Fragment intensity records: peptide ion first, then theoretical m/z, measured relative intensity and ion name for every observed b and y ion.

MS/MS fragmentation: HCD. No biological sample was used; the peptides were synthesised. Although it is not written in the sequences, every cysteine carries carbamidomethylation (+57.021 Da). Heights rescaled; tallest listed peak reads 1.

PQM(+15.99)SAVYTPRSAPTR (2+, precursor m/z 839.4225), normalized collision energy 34
226.119 [1.000][b2] 175.119 [0.590][y1] 609.833 [0.326][y11++] 653.349 [0.290][y12++] 784.442 [0.208][y7] 1048.553 [0.172][y9] 373.219 [0.160][y3] 373.154 [0.155][b3]
444.257 [0.146][y4] 1305.691 [0.143][y12]

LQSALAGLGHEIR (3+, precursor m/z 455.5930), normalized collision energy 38
852.469 [1.000][y8] 781.432 [0.976][y7] 611.326 [0.843][y5] 288.203 [0.524][y2] 175.119 [0.473][y1] 242.150 [0.473][b2] 391.219 [0.317][y7++] 426.738 [0.250][y8++]
965.553 [0.242][y9] 724.410 [0.224][y6] 554.305 [0.220][y4] 277.656 [0.182][y4++] 306.167 [0.153][y5++] 417.246 [0.123][y3] 362.709 [0.089][y6++]

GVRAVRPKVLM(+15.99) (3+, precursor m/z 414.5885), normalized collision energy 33
432.780 [1.000][b8++] 482.314 [0.931][b9++] 166.053 [0.898][y1] 538.856 [0.664][b10++] 320.206 [0.292][b6++] 279.137 [0.147][y2] 483.304 [0.117][b5] 313.198 [0.066][b3]
157.097 [0.059][b2] 603.353 [0.037][y5] 384.235 [0.035][b4] 639.405 [0.025][b6] 736.458 [0.019][b7] 368.732 [0.014][b7++] 302.180 [0.009][y5++] 963.621 [0.007][b9]
242.156 [0.005][b5++]

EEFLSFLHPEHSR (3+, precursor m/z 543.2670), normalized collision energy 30
555.278 [1.000][y9++] 625.305 [0.595][y5] 611.820 [0.361][y10++] 685.354 [0.233][y11++] 381.686 [0.226][y6++] 511.762 [0.172][y8++] 259.092 [0.137][b2] 762.364 [0.133][y6]
438.228 [0.072][y7++] 399.210 [0.045][y3] 313.156 [0.041][y5++] 875.448 [0.038][y7] 175.119 [0.031][y1] 406.161 [0.028][b3] 528.253 [0.021][y4] 1109.549 [0.020][y9]
749.875 [0.016][y12++] 262.151 [0.015][y2] 1022.517 [0.009][y8] 606.277 [0.003][b5] 200.109 [0.002][y3++]

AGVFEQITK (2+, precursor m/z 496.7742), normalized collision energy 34
765.414 [1.000][y6] 618.346 [0.447][y5] 248.160 [0.328][y2] 228.134 [0.248][b3] 147.113 [0.215][y1] 489.303 [0.200][y4] 361.245 [0.196][y3] 129.066 [0.106][b2]
921.504 [0.096][y8] 383.211 [0.074][y6++] 504.245 [0.065][b5] 864.483 [0.058][y7] 375.203 [0.016][b4]

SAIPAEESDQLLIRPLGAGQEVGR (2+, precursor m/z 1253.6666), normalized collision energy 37
803.973 [1.000][y15++] 983.527 [0.466][y10] 331.209 [0.188][y3] 175.119 [0.162][y1] 1118.090 [0.156][y21++] 905.003 [0.148][y17++] 969.524 [0.112][y18++] 773.390 [0.088][y8]
159.076 [0.064][b2] 645.331 [0.059][y6] 232.140 [0.057][y2] 272.160 [0.048][b3] 739.944 [0.042][y14++] 716.369 [0.040][y7] 683.402 [0.035][y13++] 861.487 [0.035][y16++]
460.251 [0.033][y4] 1252.712 [0.028][y12] 1174.632 [0.025][y22++] 588.310 [0.024][y5] 1523.806 [0.021][b14] 626.860 [0.021][y12++] 886.474 [0.020][y9] 1139.628 [0.019][y11]
1028.453 [0.019][b10] 698.336 [0.014][b7] 569.293 [0.013][b6] 1034.045 [0.013][y19++] 369.213 [0.012][b4] 895.986 [0.010][b17++] 1088.566 [0.009][b21++] 1367.705 [0.009][b13]
1365.796 [0.008][y13] 1166.611 [0.008][b23++] 1069.564 [0.008][y20++] 440.250 [0.007][b5] 785.368 [0.006][b8] 900.395 [0.006][b9]

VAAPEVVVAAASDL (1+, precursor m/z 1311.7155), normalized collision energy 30
666.382 [1.000][b7] 567.314 [0.896][b6] 468.245 [0.365][b5] 765.451 [0.345][b8] 836.488 [0.322][b9] 907.525 [0.141][b10] 242.150 [0.107][b3] 978.562 [0.046][b11]
171.113 [0.031][b2] 339.203 [0.025][b4] 405.198 [0.024][y4] 476.235 [0.020][y5]

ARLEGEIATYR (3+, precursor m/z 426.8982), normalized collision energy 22
656.336 [1.000][b6] 510.267 [0.862][y4] 439.230 [0.506][y3] 769.420 [0.208][b7] 623.351 [0.140][y5] 338.182 [0.116][y2] 527.294 [0.114][b5] 470.272 [0.094][b4]
328.672 [0.088][b6++] 255.637 [0.084][y4++] 312.179 [0.068][y5++] 385.214 [0.040][b7++] 220.119 [0.034][y3++] 175.119 [0.025][y1] 840.457 [0.024][b8] 420.732 [0.017][b8++]
228.146 [0.016][b2] 341.230 [0.013][b3] 604.325 [0.011][y10++] 752.394 [0.008][y6] 264.150 [0.007][b5++] 235.640 [0.005][b4++] 809.415 [0.003][y7]

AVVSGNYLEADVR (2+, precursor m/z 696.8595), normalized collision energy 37
274.187 [1.000][y2] 171.113 [0.555][b2] 1123.538 [0.455][y10] 702.378 [0.230][y6] 1036.506 [0.205][y9] 589.294 [0.198][y5] 1222.606 [0.164][y11] 175.119 [0.159][y1]
865.441 [0.133][y7] 460.251 [0.132][y4] 270.181 [0.078][b3] 979.484 [0.073][y8] 389.214 [0.045][y3] 357.213 [0.016][b4] 528.278 [0.012][b6] 691.341 [0.006][b7]
414.235 [0.002][b5]

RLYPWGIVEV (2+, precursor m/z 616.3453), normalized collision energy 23
886.493 [1.000][b7] 985.562 [0.810][b8] 493.285 [0.315][b8++] 773.409 [0.312][b6] 443.750 [0.267][b7++] 1114.604 [0.205][b9] 433.256 [0.199][b3] 247.129 [0.188][y2]
346.197 [0.171][y3] 557.806 [0.120][b9++] 716.388 [0.097][b5] 799.435 [0.082][y7] 118.086 [0.080][y1] 387.208 [0.039][b6++] 270.192 [0.019][b2]

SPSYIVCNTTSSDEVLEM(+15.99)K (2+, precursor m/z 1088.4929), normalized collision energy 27
548.271 [1.000][b5] 647.340 [0.755][b6] 435.187 [0.669][b4] 536.275 [0.546][y4] 294.148 [0.502][y2] 1529.646 [0.457][y13] 423.191 [0.383][y3] 1628.714 [0.351][y14]
272.124 [0.314][b3] 1053.477 [0.294][y9] 185.092 [0.290][b2] 1369.615 [0.289][y12] 1154.525 [0.289][y10] 1255.572 [0.221][y11] 635.343 [0.203][y5] 764.386 [0.155][y6]
807.371 [0.136][b7] 966.445 [0.135][y8] 147.113 [0.113][y1] 921.413 [0.109][b8] 1022.461 [0.104][b9]

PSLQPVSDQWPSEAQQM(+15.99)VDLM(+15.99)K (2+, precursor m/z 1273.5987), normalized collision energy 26
1408.645 [1.000][y12] 426.235 [0.641][b4] 1060.985 [0.575][y18++] 1138.553 [0.542][b10] 824.415 [0.286][b8] 1095.517 [0.230][y9] 952.473 [0.229][b9] 294.148 [0.204][y2]
622.356 [0.132][b6] 407.232 [0.126][y3] 1594.724 [0.123][y13] 1125.014 [0.103][y19++] 522.259 [0.101][y4] 1924.842 [0.081][y16] 523.287 [0.076][b5] 185.092 [0.071][b2]
298.176 [0.058][b3]

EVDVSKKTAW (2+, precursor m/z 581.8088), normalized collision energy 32
720.404 [1.000][y6] 934.499 [0.802][y8] 467.753 [0.641][y8++] 205.097 [0.615][y1] 505.277 [0.374][y4] 344.145 [0.365][b3] 410.240 [0.328][y7++] 517.287 [0.323][y9++]
229.118 [0.293][b2] 633.372 [0.292][y5] 819.472 [0.276][y7] 276.134 [0.256][y2] 958.520 [0.152][b9] 360.706 [0.103][y6++] 887.483 [0.101][b8] 479.764 [0.087][b9++]
786.436 [0.082][b7] 443.214 [0.066][b4] 377.182 [0.048][y3] 530.246 [0.027][b5]

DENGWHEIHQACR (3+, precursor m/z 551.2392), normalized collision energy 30
525.749 [1.000][y8++] 704.320 [0.988][y11++] 647.299 [0.636][y10++] 534.245 [0.557][y4] 245.077 [0.417][b2] 671.304 [0.375][y5] 406.187 [0.312][y3] 618.788 [0.288][y9++]
336.156 [0.277][y5++] 913.431 [0.272][y7] 784.388 [0.239][y6] 392.698 [0.147][y6++] 457.219 [0.126][y7++] 1050.490 [0.108][y8] 175.119 [0.101][y1] 416.141 [0.088][b4]
981.406 [0.085][b8] 868.322 [0.083][b7] 335.150 [0.077][y2] 559.736 [0.067][b9++] 739.279 [0.050][b6] 623.765 [0.049][b10++] 359.120 [0.028][b3] 602.221 [0.018][b5]
1118.465 [0.018][b9] 267.626 [0.014][y4++]